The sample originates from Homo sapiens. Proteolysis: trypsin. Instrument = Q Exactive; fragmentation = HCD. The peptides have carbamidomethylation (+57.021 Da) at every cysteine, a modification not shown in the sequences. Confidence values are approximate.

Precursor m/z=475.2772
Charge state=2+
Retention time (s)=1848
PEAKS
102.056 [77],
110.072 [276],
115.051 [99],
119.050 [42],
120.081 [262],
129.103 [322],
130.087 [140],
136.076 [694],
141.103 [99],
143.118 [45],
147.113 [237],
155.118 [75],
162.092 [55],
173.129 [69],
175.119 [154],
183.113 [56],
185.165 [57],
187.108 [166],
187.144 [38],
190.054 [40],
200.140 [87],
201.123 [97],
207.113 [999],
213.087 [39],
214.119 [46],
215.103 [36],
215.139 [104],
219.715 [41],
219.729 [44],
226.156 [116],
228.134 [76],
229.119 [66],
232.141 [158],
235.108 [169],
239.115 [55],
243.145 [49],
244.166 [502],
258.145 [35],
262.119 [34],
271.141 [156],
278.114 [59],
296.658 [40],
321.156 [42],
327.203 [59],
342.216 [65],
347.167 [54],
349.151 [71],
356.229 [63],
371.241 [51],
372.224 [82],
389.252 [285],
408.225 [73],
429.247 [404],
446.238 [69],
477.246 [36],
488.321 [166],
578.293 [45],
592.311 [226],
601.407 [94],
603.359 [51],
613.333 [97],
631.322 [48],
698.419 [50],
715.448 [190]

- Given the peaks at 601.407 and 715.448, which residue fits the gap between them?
  Gap: 114.041 | Match: asparagine (N) | Residue mass: 114.043

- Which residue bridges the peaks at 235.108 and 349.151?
  Subtraction gives 114.043, which matches the residue mass of asparagine (N) (114.043).

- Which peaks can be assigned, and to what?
  imm(F) (120.081), y1-H2O (129.103), y1-NH3 (130.087), y1 (147.113), a2 (207.113), b2 (235.108), a3 (321.156), internal NLV (327.203), b3 (349.151), y2-H2O (371.241), y2-NH3 (372.224), y2 (389.252), y3 (488.321), y4 (601.407), y5-NH3 (698.419), y5 (715.448)

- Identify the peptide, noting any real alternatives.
  SFNLVK(+114.04)K - almost certain

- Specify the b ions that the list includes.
  b2 and b3.

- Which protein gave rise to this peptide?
  Proteasome activator complex subunit 4 (PSME4, Q14997), residues 917 to 923.

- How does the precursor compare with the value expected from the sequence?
  Compared with the calculated m/z (475.2769), the error amounts to +0.6 ppm.

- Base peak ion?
  The signal at m/z 207.113 is annotated a2: the first 2 residues (SF), charge 1+, minus CO.